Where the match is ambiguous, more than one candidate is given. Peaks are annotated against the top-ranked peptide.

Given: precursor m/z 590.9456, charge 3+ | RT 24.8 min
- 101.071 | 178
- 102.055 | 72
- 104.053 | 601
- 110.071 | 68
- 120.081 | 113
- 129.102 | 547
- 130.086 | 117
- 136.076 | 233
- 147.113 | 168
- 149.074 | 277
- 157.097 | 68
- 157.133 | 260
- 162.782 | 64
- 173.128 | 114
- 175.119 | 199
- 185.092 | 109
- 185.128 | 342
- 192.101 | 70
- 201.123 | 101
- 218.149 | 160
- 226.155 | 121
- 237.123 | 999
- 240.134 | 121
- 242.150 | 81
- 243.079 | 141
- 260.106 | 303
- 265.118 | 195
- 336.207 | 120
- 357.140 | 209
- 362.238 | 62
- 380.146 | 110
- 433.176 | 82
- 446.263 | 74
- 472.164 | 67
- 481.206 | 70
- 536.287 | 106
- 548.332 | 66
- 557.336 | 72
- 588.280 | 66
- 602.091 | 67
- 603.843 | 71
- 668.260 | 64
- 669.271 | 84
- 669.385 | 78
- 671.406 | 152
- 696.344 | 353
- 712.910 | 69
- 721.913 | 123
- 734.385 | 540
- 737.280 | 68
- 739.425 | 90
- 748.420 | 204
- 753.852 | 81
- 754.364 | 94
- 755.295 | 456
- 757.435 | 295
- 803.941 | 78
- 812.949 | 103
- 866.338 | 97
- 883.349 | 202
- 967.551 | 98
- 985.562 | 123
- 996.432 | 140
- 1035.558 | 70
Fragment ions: 147.113 -> y1 | 362.238 -> y3 | 536.287 -> y4 | 734.385 -> y6 | 1035.558 -> y9 | 696.344 -> y13²⁺ | 753.852 -> y14²⁺ | 265.118 -> b2 | 380.146 -> b3 | 129.102 -> y1-H2O | 130.086 -> y1-NH3 | 237.123 -> a2 | 357.140 -> int. DPSG | 588.280 -> int. PTC[+71.0371]SK | 136.076 -> imm. Y
Top hit: TYDPSGDSTLPTC[+71.0371]SKK [0.40] / another sequence or form [0.60]
Precursor neutral mass: 1769.815 Da

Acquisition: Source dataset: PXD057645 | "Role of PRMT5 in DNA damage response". Species sampled: Homo sapiens. Enzyme: trypsin. Spectra from Orbitrap Exploris 240, fragmentation method HCD.